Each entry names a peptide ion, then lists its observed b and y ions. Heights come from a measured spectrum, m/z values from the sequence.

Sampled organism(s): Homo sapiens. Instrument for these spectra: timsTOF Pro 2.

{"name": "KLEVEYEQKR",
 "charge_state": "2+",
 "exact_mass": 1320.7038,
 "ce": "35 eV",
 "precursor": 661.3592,
 "mass_to_charge": [242.19,303.21,371.23,470.30,560.32,723.38,762.40,852.42,951.49,1080.53,1193.62],
 "rel": [999,169,784,184,215,307,400,154,938,676,338],
 "label": ["b2","y2","b3","b4","y4","y5","b6","y6","y7","y8","y9"]}

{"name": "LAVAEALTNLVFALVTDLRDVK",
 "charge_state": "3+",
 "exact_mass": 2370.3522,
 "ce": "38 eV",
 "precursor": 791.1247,
 "mass_to_charge": [355.23,484.28,517.31,630.39,638.87,688.40,801.96,846.47,852.49,909.03,944.55,945.54,1009.07,1044.59,1058.62,1094.12,1129.64,1129.66,1276.73,1375.79,1488.88],
 "rel": [271,123,432,604,542,271,308,123,308,617,123,160,999,555,123,259,271,123,123,247,136],
 "label": ["b4","b5","y4","y5","y11^2+","y12^2+","y14^2+","y7","y15^2+","y16^2+","y17^2+","y8","y18^2+","y19^2+","y9","y20^2+","y21^2+","y10","y11","y12","y13"]}

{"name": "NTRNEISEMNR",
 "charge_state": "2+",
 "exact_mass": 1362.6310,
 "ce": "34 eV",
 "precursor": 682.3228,
 "mass_to_charge": [420.20,486.24,549.24,615.28,636.28,728.37,749.36,878.40,944.44,992.45,1189.53],
 "rel": [622,565,999,290,159,304,188,478,941,652,709],
 "label": ["y3","b4","y4","b5","y5","b6","y6","y7","b8","y8","b10"]}

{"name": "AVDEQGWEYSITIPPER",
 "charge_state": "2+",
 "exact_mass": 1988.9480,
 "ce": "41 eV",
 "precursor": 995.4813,
 "mass_to_charge": [401.21,498.27,600.26,611.35,712.40,825.48,912.51,915.38,1075.58,1165.48,1204.62,1278.56,1379.61,1447.72],
 "rel": [175,999,142,648,135,203,277,74,149,236,74,67,67,81],
 "label": ["y3","y4","b6","y5","y6","y7","y8","b8","y9","b10","y10","b11","b12","y12"]}

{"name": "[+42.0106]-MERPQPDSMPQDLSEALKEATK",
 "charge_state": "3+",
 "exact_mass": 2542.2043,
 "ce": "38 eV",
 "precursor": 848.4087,
 "mass_to_charge": [303.10,319.20,445.25,448.24,459.20,488.77,492.22,545.31,576.34,602.82,666.85,670.29,684.31,689.42,715.38,727.81,760.46,780.90,784.35,824.42,889.50,896.39,930.46,976.53,983.43,984.45,1043.01,1089.61,1114.47,1148.53,1204.64,1332.70,1429.75,1567.69],
 "rel": [495,288,639,441,288,621,396,180,288,513,396,126,513,459,855,441,639,756,252,99,234,639,522,945,801,423,90,414,999,423,90,432,522,99],
 "label": ["b2","y3","y8^2+","y4","b3","y9^2+","b8^2+","y10^2+","y5","y11^2+","y12^2+","b11^2+","b5","y6","y13^2+","b12^2+","y7","y14^2+","b13^2+","y15^2+","y8","b7","y17^2+","y9","b8","b17^2+","y19^2+","y10","b9","b20^2+","y11","y12","y13","b13"]}

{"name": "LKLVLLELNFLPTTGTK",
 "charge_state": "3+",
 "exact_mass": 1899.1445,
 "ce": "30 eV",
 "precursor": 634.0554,
 "mass_to_charge": [242.19,248.16,302.67,305.18,406.23,454.34,507.28,567.42,604.33,680.51,697.44,717.41,809.55,978.53,1036.68,1091.61,1183.74,1220.65,1296.83],
 "rel": [211,117,50,225,261,50,216,103,999,320,50,220,99,50,162,171,108,252,50],
 "label": ["b2","y2","y6^2+","y3","y4","b4","y5","b5","y6","b6","b12^2+","y7","b7","y9","b9","y10","b10","y11","b11"]}

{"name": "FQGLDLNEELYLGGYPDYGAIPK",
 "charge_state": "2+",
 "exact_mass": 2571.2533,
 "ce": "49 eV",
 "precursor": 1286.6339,
 "mass_to_charge": [244.17,357.25,446.24,485.31,561.27,648.37,788.39,860.45,917.44,1023.51,1137.56,1159.56,1250.64,1322.63,1413.70,1435.71,1526.79,1549.75,1655.83],
 "rel": [338,353,147,147,838,147,573,176,147,999,147,147,500,353,632,411,323,294,162],
 "label": ["y2","y3","b4","y5","b5","y6","b7","y8","b8","y9","y11","b10","y12","b11","y13","b12","y14","b14","y15"]}

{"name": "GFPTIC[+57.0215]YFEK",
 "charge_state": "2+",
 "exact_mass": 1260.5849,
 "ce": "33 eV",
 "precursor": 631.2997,
 "mass_to_charge": [276.16,302.15,423.22,516.28,586.29,746.32,859.40,960.45,1057.50],
 "rel": [661,130,649,363,843,791,960,597,999],
 "label": ["y2","b3","y3","b5","y4","y5","y6","y7","y8"]}

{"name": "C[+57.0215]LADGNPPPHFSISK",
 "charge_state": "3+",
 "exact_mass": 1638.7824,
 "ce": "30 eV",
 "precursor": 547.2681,
 "mass_to_charge": [456.75,505.28,517.21,562.30,581.33,631.25,683.84,703.83,740.38,815.44,912.49,1180.61],
 "rel": [630,999,141,847,760,141,380,608,217,434,217,130],
 "label": ["y8^2+","y9^2+","b5","y10^2+","y5","b6","y13^2+","b13^2+","y14^2+","y7","y8","y11"]}

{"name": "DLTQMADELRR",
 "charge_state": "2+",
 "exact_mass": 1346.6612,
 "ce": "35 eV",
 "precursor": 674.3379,
 "mass_to_charge": [444.30,458.22,573.35,589.27,660.30,688.37,759.41,775.33,890.45,1018.51,1173.56],
 "rel": [507,396,650,999,159,983,190,159,602,365,634],
 "label": ["y3","b4","y4","b5","b6","y5","y6","b7","y7","y8","b10"]}